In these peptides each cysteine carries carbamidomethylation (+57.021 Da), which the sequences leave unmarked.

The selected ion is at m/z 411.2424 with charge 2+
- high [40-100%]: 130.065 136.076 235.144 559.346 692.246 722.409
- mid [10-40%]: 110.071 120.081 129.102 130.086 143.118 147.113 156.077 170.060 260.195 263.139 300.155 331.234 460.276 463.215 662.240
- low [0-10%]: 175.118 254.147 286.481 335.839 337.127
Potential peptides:
1) VYVEAIK [99%]
PTMs: none
Elemental formula: C39H64N8O11
Calculated monoisotopic mass: 820.4695 Da
Intensity explained: 62%
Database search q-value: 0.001
Species: Bos taurus
Measured neutral mass: 820.470 Da
Residues whose order the peaks leave open: none
Peak identities:
mz,ion
147.113,y1
260.195,y2
331.234,y3
460.276,y4
559.346,y5
722.409,y6
263.139,b2
129.102,y1-H2O
130.086,y1-NH3
235.144,a2
300.155,VEA internal
136.076,imm Y

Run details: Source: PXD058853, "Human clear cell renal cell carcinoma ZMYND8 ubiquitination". Source organism: Homo sapiens. Recorded for this sample: strain: HEK293T; material: cell lysate immunoprecipitate; genotype: overexpression of tagged ZMYND8, ubiquitin and SPOP. The peptides come from proteins digested with trypsin. Note that the instrument was LTQ Orbitrap Elite. Note that fragments of known charge are reported as if singly charged.